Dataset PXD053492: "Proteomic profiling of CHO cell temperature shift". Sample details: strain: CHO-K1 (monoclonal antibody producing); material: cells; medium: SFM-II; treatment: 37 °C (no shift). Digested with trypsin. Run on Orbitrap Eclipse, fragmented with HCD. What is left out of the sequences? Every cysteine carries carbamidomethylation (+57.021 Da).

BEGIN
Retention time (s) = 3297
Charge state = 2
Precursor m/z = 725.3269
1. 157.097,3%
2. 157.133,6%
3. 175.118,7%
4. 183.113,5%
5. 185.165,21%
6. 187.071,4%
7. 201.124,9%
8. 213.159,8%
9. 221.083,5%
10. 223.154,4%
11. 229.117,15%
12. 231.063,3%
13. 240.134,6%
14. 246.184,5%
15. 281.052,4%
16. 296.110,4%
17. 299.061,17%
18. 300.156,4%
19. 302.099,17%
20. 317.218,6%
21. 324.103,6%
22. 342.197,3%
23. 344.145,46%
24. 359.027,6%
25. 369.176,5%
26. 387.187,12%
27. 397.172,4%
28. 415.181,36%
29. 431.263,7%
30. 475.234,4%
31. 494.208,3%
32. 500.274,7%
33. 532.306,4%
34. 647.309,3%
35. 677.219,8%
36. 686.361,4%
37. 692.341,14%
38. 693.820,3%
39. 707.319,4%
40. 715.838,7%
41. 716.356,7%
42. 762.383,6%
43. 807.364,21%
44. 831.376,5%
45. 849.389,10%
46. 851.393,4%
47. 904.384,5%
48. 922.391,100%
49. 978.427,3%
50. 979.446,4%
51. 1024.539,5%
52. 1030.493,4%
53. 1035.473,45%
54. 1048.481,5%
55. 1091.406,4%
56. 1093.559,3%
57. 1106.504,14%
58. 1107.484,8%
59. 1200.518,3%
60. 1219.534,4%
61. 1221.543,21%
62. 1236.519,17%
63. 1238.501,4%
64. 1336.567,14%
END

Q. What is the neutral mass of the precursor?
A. Multiplying (m/z − 1.00728) by 2 gives a neutral mass of 1448.639 Da.

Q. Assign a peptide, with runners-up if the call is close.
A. LDDAIDDCTNAVK, 99%

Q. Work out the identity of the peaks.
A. {"y8": 922.391, "b3": 344.145, "y9": 1035.473, "b4": 415.181, "y7": 807.364, "y11": 1221.543, "int(DDA)": 302.099, "b2": 229.117, "y10": 1106.504, "y6": 692.341, "y12": 1336.567, "a4": 387.187, "a2": 201.124, "y4": 431.263, "y3": 317.218, "y8-H2O": 904.384, "y2": 246.184, "y5": 532.306, "int(DA)": 187.071, "int(DAI)": 300.156, "b4-H2O": 397.172, "int(DD)": 231.063}

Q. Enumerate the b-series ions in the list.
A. b2, b3 and b4.